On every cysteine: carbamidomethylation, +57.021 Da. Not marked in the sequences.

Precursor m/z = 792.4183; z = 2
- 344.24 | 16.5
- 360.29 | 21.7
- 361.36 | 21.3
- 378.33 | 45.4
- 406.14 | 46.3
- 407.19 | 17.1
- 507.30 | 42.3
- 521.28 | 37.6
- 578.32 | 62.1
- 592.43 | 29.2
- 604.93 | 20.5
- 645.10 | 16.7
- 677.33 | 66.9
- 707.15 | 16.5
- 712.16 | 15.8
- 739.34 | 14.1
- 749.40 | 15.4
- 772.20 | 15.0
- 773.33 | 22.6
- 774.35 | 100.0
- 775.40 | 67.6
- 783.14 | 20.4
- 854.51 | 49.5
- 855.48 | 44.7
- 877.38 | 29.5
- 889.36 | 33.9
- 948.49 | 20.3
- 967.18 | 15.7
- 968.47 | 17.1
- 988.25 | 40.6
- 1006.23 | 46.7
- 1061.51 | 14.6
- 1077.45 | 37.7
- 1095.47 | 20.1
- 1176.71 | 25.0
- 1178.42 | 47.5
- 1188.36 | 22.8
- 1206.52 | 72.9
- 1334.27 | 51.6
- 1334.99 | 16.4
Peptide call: TYEEIASLVAEQPK[Label:13C(6)]
P(correct): 99%
Mods: a heavy SILAC label on K14
Precursor mass error: +2.2 ppm
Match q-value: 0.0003
Protein's organism: Mus musculus
Measured neutral mass: 1582.822 Da
Order not shown by the fragments: T1-E4, S7-L8, Q12-K14
Labelled peaks: 360.29 [y3-18] | 378.33 [y3] | 507.30 [y4] | 578.32 [y5] | 677.33 [y6] | 707.15 [b6] | 773.33 [y7-17] | 783.14 [precursor-18^2] | 877.38 [y8] | 889.36 [b8-18] | 948.49 [y9] | 1006.23 [b9] | 1061.51 [y10] | 1077.45 [b10] | 1188.36 [b11-18] | 1206.52 [b11]

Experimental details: Origin (species): Mus musculus. The sample: strain: TtT/GF; material: cultured cells; silac mix: vehicle (light) and SB431542 TGFβ receptor I inhibitor (heavy); fraction: fraction 3. Digestion: trypsin. Spectrometer: LTQ Orbitrap. The fragment scans are low resolution (about ±0.5 m/z).